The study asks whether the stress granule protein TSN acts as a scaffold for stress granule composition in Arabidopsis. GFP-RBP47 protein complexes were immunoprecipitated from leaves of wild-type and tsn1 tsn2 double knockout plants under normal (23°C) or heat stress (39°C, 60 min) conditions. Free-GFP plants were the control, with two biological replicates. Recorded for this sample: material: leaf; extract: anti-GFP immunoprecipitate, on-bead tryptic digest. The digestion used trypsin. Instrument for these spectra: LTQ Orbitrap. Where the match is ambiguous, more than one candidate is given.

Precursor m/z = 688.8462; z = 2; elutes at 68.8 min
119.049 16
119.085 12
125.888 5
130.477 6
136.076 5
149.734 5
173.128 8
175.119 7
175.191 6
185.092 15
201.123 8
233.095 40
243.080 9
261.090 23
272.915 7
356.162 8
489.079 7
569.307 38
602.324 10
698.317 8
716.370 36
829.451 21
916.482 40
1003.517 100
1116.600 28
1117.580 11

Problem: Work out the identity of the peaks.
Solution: 175.12 is y1 +R; 602.32 is y5; 716.37 is y6 +N; 829.45 is y7 +L; 916.48 is y8 +S; 1003.52 is y9 +S; 1116.60 is y10 +I; 261.09 is b2 +EM; 243.08 is b2-H2O; 356.16 is b3-H2O; 233.10 is a2; 173.13 is int IS-CO; 201.12 is int IS

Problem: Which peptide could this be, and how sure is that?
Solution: EMISSLNNEIAR
Match confidence: 99%

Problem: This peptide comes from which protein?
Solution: (thale cress) hypothetical protein (AT9943_LOCUS8862, A0A7G2EFB2), residues 275 to 286; number of other genes with the same peptide: 4.

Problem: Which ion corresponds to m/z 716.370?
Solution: The peak at m/z 716.370 belongs to y6, i.e. the last 6 residues (NNEIAR), charge 1+.

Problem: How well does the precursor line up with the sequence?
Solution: m/z calculated: 688.8456. Resulting error: +0.9 ppm.

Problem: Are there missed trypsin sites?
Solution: Missed cleavages: none.